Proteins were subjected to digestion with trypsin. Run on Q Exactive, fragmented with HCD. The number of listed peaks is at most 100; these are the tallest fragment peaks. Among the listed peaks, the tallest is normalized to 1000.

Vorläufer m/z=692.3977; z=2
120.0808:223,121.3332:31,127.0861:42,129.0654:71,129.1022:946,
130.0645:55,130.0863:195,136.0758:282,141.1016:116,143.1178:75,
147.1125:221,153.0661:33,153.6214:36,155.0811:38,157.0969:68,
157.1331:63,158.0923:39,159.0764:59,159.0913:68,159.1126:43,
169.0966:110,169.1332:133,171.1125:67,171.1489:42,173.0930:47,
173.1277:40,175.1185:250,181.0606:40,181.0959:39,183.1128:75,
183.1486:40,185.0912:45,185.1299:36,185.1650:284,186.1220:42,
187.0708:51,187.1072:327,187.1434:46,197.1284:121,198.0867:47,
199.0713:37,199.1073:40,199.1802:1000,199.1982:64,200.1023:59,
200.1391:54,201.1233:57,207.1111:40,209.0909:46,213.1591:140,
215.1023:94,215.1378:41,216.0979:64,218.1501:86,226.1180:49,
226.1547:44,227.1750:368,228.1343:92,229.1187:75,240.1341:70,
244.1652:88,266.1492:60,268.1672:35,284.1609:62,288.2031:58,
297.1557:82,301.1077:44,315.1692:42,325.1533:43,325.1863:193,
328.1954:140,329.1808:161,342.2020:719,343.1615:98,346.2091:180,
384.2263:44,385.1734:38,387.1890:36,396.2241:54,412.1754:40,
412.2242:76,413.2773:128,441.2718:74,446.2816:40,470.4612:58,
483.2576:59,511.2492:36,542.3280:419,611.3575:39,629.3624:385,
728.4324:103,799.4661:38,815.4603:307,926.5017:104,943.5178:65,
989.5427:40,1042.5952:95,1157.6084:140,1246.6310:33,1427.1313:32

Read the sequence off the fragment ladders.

Taking the precursor at m/z 692.3977 with its charge of 2+, we get a neutral mass of 1382.781 Da.

y series, read from the C-terminus, beginning at water plus a proton (19.018):
y1 147.1125: +128.0947 = K
y2 218.1501: +71.0376 = A
y3 346.2091: +128.0590 = Q
y5 542.3280: +196.1189 = a mass that would fit P + V
y6 629.3624: +87.0344 = S
y7 728.4324: +99.0700 = V
y8 815.4603: +87.0279 = S
y9 943.5178: +128.0575 = Q
y10 1042.5952: +99.0774 = V
y11 1157.6084: +115.0132 = D
The whole peptide (MH+) lies 226.18 above the last y ion, matching a mass that would fit L/I + L/I

Starting from a proton (1.007), the b series reads from the N-terminus:
b2 227.1750: +226.1677 = a mass that would fit L/I + L/I
b3 342.2020: +115.0270 = D
b4 441.2718: +99.0698 = V

Result: [226.1677]DVQSVS[196.1189]QAK, incomplete where a mass is shown.

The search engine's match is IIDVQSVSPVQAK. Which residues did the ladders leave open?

226.1677 Da is II, whose residues add up to 226.168.
196.1189 Da is PV, whose residues add up to 196.121.
The whole peptide comes to 1382.777 Da, against 1382.781 measured.

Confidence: 99%
Ion assignments:
y1-H2O 129.10
y1-NH3 130.09
y1 147.11
SP-CO internal 157.10
SV-CO internal 159.11
SV-H2O internal 169.10
PV-CO internal 169.13
SP internal 185.09
SV internal 187.11
PV internal 197.13
QS-H2O internal 198.09
a2 199.18
QA internal 200.10
y2-H2O 200.14
y2-NH3 201.12
DV internal 215.10
QS internal 216.10
y2 218.15
b2 227.18
VQ internal 228.13
ID internal 229.12
VSP-H2O internal 266.15
VSP internal 284.16
PVQ internal 325.19
y3-H2O 328.20
y3-NH3 329.18
b3 342.20
DVQ internal 343.16
y3 346.21
PVQA internal 396.22
a4 413.28
b4 441.27
y5 542.33
y6-H2O 611.36
y6 629.36
y7 728.43
y8 815.46
y9-NH3 926.50
y9 943.52
y10 1042.60
y11 1157.61